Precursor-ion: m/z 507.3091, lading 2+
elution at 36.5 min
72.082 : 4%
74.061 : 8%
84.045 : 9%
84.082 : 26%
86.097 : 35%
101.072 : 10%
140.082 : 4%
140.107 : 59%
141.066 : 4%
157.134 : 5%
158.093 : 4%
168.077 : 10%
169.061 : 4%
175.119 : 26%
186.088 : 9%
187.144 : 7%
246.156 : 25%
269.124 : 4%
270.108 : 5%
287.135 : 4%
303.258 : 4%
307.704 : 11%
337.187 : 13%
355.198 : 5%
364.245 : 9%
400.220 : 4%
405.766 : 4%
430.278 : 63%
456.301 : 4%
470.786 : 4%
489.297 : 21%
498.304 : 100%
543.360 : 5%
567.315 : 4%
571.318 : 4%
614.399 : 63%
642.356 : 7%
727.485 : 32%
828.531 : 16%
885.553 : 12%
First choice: QGTLK(+56.03)K(+56.03)AR, high, 90%
Modified residues: propionylation on K5 and propionylation on K6; Precursor error: +0.7 ppm; Matched intensity: 73%; Cleavages seen: 7 of 7; Species: Homo sapiens; Observed mass: 1012.604 Da; Order not fixed by the main ion series: none
Identified fragments: 74.061 imm T; 84.045 imm Q-NH3; 86.097 imm L/I; 101.072 a1+; 158.093 a2+; 168.077 b2-H2O+; 169.061 b2-NH3+; 175.119 y1+; 186.088 b2+; 246.156 y2+; 269.124 b3-H2O+; 270.108 b3-NH3+; 287.135 b3+; 307.704 y4++; 364.245 y5++; 400.220 b4+; 405.766 y6-H2O++; 430.278 y3+; 498.304 precursor-H2O++; 567.315 b5-NH3+; 614.399 y4+; 727.485 y5+; 828.531 y6+; 885.553 y7+

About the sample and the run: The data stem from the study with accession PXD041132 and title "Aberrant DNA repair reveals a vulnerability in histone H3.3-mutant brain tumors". The specimen is from Homo sapiens. The sample: strain: U2OS; material: cells (histone gel bands from total extract). Proteins were digested with trypsin. Precursors were fragmented using HCD; instrument: Q Exactive HF.